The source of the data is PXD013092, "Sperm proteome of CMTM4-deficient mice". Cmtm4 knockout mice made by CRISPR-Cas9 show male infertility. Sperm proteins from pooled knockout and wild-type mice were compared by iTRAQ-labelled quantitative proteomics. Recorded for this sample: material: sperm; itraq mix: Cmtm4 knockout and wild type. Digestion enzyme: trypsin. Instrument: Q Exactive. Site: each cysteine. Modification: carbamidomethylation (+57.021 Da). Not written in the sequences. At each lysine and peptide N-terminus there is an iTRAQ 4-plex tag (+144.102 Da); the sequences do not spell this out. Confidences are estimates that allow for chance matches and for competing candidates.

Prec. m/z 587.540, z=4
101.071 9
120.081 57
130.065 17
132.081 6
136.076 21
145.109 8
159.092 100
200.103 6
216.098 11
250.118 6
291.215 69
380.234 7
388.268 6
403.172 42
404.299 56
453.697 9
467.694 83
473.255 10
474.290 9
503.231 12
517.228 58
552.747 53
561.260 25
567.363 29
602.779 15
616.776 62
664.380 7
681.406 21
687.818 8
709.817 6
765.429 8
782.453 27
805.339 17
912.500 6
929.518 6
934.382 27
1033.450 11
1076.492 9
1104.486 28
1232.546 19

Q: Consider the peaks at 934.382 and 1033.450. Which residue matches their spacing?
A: Subtraction gives 99.068, which matches the residue mass of valine (V) (99.068).

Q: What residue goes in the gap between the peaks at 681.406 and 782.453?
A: The interval measures 101.047 and matches threonine (T), residue mass 101.048.

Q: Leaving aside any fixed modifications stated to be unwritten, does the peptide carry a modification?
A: None to report.

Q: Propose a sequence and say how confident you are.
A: {"GRDCGDEVAQWFTNYLK": 0.99}

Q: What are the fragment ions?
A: imm(W) (159.09), b7^2 (467.69), y1 (291.22), b10^2 (616.78), b8^2 (517.23), imm(F) (120.08), y2 (404.30), b9^2 (552.75), b6^2 (403.17), y3 (567.36), b9 (1104.49), y5 (782.45), b7 (934.38), y4 (681.41), imm(Y) (136.08), b10 (1232.55), b6 (805.34), b8 (1033.45), internal TN (216.10), b3 (473.26), a9 (1076.49), imm(Q) (101.07), y5-NH3 (765.43), whole tag (145.11), y4-NH3 (664.38), y6 (929.52), y6-NH3 (912.50), b11^2 (709.82), internal AQ (200.10)

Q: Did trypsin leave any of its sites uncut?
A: It contains 1, located after R2.